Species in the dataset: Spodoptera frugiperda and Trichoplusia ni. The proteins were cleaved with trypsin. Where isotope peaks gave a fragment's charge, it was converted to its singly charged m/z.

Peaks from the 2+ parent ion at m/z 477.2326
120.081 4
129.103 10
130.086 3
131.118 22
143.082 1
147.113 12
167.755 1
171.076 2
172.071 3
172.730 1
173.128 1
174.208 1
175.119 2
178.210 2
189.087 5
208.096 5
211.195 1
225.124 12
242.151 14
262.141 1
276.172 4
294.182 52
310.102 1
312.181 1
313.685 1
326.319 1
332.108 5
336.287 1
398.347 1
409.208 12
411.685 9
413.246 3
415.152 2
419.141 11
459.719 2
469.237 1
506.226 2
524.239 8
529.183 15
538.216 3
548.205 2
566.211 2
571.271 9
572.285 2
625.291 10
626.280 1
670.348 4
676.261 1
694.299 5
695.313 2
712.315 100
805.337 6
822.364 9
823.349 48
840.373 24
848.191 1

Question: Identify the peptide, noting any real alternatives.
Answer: IQSTDDFK, probability 0.99

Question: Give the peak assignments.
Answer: 712.315 is y6 | 294.182 is y2 | 823.349 is y7-NH3 | 840.373 is y7 | 242.151 is b2 | 147.113 is y1 | 409.208 is y3 | 225.124 is b2-NH3 | 419.141 is internal-STDD | 129.103 is y1-H2O | 625.291 is y5 | 411.685 is y7-H2O++ | 822.364 is y7-H2O | 524.239 is y4 | 332.108 is internal-TDD | 694.299 is y6-H2O | 189.087 is internal-ST | 276.172 is y2-H2O | 120.081 is immonium F | 130.086 is y1-NH3 | 171.076 is internal-ST-H2O | 506.226 is y4-H2O

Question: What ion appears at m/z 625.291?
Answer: At m/z 625.291: y5, corresponding to the last 5 residues (TDDFK), charge 1+.

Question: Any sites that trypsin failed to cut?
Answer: Zero.